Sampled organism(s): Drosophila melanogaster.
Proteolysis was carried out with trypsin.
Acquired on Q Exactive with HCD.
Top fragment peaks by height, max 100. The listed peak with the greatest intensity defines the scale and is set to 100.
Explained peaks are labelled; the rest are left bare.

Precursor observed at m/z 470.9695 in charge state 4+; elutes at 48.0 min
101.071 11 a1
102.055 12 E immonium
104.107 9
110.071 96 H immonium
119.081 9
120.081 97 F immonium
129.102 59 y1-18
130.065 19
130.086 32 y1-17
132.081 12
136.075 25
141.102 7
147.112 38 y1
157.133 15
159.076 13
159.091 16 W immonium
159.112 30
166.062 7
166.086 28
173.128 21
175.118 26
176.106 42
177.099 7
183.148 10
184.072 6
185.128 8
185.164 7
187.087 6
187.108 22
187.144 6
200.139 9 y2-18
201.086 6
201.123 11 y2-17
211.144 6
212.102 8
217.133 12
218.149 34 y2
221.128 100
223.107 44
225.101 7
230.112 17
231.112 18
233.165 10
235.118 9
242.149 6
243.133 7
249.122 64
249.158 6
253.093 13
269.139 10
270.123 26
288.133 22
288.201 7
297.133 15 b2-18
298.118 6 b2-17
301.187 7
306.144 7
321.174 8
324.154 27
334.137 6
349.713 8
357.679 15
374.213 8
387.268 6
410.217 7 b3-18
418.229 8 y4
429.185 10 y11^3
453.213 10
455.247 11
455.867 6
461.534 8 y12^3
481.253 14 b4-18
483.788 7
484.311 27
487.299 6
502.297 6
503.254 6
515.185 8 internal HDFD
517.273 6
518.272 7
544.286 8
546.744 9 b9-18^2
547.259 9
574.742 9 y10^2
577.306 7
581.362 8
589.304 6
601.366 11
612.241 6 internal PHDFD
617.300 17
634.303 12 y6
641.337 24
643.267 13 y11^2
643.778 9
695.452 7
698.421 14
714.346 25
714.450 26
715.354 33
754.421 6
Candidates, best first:
1. QWIAPHDFDHSEAEAK, 0.90
Precursor error: -0.0 ppm
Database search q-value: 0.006
Order not fixed by the main ion series: Q1-A4, D7-H10, S11-E12, A13-E14